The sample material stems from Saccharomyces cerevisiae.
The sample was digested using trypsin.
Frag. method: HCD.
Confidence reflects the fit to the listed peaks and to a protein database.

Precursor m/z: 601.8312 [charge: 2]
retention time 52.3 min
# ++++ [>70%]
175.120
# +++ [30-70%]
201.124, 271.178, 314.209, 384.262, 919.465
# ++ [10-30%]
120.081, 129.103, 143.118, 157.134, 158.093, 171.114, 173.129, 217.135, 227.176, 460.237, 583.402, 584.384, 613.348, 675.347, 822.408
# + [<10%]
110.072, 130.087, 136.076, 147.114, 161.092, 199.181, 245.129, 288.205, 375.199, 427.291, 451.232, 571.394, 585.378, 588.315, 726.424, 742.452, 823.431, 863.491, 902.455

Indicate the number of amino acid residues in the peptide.
Residue count: 11.

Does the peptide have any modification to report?
The answer is no.

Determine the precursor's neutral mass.
1201.648 Da, calculated as (m/z − 1.00728) × 2.

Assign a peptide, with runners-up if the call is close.
GLLPFSNVNNK
Estimated probability: 0.99

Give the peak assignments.
- 120.081: imm. F
- 129.103: y1-H2O
- 130.087: y1-NH3
- 143.118: a2
- 147.114: y1
- 171.114: b2
- 375.199: y3
- 451.232: y8-H2O 2+
- 460.237: y8 2+
- 588.315: y5
- 675.347: y6
- 822.408: y7
- 919.465: y8

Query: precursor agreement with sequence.
m/z (calc) = 601.8300; error = +1.9 ppm.

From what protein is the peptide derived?
Cytochrome c mitochondrial import factor CYC2 (CYC2, P38909), residues 307 to 317.

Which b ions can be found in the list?
b2.

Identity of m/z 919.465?
You are looking at y8 at m/z 919.465, which corresponds to the last 8 residues (PFSNVNNK), charge 1+.